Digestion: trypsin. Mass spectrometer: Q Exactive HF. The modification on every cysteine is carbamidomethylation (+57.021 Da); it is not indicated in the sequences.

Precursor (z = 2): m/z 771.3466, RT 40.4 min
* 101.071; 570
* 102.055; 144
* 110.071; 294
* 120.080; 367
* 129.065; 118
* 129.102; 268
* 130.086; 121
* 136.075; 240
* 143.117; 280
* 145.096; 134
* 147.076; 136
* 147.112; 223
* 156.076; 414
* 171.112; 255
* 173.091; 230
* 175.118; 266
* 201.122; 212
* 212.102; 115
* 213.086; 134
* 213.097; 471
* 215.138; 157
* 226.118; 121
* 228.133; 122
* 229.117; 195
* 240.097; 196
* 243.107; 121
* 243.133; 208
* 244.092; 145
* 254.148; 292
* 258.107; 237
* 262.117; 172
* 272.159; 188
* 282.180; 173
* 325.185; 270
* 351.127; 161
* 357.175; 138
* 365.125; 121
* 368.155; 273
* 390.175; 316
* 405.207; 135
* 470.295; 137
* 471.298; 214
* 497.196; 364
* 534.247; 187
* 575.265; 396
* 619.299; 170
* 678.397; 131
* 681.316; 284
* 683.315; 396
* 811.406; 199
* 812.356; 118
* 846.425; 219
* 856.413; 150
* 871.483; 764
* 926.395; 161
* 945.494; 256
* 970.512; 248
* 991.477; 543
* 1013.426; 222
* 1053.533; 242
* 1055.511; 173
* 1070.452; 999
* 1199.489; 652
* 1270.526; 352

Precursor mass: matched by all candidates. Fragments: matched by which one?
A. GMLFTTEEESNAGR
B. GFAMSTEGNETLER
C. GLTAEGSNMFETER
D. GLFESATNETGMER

C, which is GLTAEGSNMFETER.

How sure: 99%
Peak identities: y9 at 1070.452; y10 at 1199.489; immonium F at 120.080; y11 at 1270.526; b3-H2O at 254.148; y5 at 681.316; a2 at 143.117; b4-H2O at 325.185; y1 at 175.118; b2 at 171.112; internal-AEG at 258.107; y8 at 1013.426; internal-AEG-H2O at 240.097; b3 at 272.159; y4 at 534.247; y7 at 926.395; immonium E at 102.055; y3 at 405.207; y6 at 812.356